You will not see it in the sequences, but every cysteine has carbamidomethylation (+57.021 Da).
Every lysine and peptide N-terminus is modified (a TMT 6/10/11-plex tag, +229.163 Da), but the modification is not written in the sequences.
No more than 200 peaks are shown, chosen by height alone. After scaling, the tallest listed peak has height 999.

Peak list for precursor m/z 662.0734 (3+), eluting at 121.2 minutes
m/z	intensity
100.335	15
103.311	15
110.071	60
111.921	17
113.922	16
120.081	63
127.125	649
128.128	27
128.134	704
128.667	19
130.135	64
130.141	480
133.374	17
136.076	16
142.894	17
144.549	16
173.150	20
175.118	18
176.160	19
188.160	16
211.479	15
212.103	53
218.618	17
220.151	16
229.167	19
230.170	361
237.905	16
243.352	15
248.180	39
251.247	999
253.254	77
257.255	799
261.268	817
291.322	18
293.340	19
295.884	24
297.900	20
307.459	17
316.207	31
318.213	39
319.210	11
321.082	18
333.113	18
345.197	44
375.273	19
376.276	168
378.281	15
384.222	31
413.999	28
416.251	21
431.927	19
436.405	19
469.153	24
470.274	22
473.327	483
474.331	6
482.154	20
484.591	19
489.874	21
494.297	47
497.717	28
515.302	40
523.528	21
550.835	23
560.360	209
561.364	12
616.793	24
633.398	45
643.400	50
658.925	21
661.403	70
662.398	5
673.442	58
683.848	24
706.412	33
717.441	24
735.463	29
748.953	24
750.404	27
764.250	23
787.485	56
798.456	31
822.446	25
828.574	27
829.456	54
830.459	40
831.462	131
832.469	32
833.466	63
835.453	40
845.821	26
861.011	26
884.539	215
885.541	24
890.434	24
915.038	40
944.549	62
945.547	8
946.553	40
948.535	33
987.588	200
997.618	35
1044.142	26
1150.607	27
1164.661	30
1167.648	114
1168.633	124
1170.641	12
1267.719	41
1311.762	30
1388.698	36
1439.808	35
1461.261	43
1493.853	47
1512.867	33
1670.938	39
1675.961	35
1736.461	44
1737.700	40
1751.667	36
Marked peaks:
y1+ +K	376.276
y2+ +P	473.327
y3+ +S	560.360
y4+ +I	673.442
y5+ +N	787.485
y6+ +P	884.539
y7+ +L	997.618
y9++ +KD	735.463
b1+ +D	345.197
b3+ +GI	515.302
b5+ +KD	987.588
b5++	494.297
b6++ +L	550.835
b8+ +PN	1311.762
b10-H2O+	1493.853
internal GIKD	643.400
tag ion	230.170
reporter ion	127.125
reporter ion	128.128
reporter ion	128.134
reporter ion	130.135
reporter ion	130.141
y2+ isotope	474.331
y3+ isotope	561.364
y6+ isotope	885.541
Top candidate: DGIKDLPNISPK
Certainty: 99%
Modifications: only the fixed ones
Monoisotopic mass: 1983.1973 Da
Error: +0.5 ppm
Bonds covered: 9 of 11
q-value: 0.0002
Species: Mytilus galloprovincialis
Precursor neutral mass: 1983.198 Da

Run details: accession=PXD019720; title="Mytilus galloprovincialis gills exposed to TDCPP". Material from Mytilus galloprovincialis was analysed. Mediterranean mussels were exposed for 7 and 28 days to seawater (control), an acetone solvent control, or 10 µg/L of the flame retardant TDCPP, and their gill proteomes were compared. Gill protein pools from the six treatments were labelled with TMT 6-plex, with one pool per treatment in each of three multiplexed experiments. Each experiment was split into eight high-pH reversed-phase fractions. Sample conditions: run type: fraction series; material: gills; mixed conditions: control, solvent control (acetone) and TDCPP 10 µg/L at 7 and 28 days; extract: high pH reversed-phase peptide fraction; fraction: fraction 6. For digestion, trypsin was used. Note that the instrument was LTQ Orbitrap Elite.